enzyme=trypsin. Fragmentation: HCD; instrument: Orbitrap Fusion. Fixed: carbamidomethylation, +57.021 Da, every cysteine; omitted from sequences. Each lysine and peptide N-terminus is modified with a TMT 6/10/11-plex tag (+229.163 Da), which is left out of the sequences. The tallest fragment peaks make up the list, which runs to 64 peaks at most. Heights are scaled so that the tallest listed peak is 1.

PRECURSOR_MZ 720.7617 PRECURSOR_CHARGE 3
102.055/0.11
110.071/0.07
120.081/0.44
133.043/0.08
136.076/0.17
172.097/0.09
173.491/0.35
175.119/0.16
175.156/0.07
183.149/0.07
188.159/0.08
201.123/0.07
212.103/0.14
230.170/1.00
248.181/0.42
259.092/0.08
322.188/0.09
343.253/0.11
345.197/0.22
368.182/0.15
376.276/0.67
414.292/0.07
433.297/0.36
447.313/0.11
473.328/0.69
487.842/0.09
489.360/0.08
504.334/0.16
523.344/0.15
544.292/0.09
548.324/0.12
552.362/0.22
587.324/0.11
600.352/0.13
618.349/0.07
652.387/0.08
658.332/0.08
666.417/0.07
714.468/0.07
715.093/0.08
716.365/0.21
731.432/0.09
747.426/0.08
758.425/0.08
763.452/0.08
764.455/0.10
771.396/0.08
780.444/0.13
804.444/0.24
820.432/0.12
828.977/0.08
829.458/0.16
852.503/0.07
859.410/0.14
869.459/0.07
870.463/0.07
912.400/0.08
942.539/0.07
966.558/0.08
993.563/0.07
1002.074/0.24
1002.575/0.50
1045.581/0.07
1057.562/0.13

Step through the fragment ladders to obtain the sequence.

With m/z 720.7617 and charge 3+, the precursor has a neutral mass of 2159.263 Da.

y series from the C-terminal end, starting value H2O + H+ (19.018):
y1 376.276: +357.258 = K(+229.16)
y2 433.297: +57.021 = G
y3 504.334: +71.037 = A
MH+ minus the last y ion: 1655.94 = a gap, left open

b ladder, starting at 1.007 for a proton, read from the N-terminus:
b1 345.197: +344.190 = D with the terminal +229.16
b3 587.324: +242.127 = a gap (could be E + L/I, in either order)
b4 716.365: +129.041 = E
b5 829.458: +113.093 = L/I
b6 942.539: +113.081 = L/I
b7 1057.562: +115.023 = D

Between the cleavages of b 1057.562 and y 504.334, by the precursor mass: 599.38 = a gap, left open

Combined: D<gap 242.127>ELLD<gap 599.38>AGK. These steps give only the mass of each gap. Mass does not tell L from I, so L stands for either.

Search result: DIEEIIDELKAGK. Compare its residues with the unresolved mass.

IE weighs 242.127, for the gap of 242.127.
ELK(+229.16) weighs 599.385, for the gap of 599.38.
Whole peptide: calculated 2159.266 Da, measured 2159.263.

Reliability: confident, 99%
Ion assignments:
- 102.055: immonium E
- 230.170: tag ion
- 345.197: b1+
- 376.276: y1+
- 433.297: y2+
- 487.842: y5++
- 504.334: y3+
- 552.362: y6++
- 587.324: b3+
- 666.417: y8++
- 715.093: p-NH3+++
- 716.365: b4+
- 828.977: b10++
- 829.458: b5+
- 942.539: b6+
- 1057.562: b7+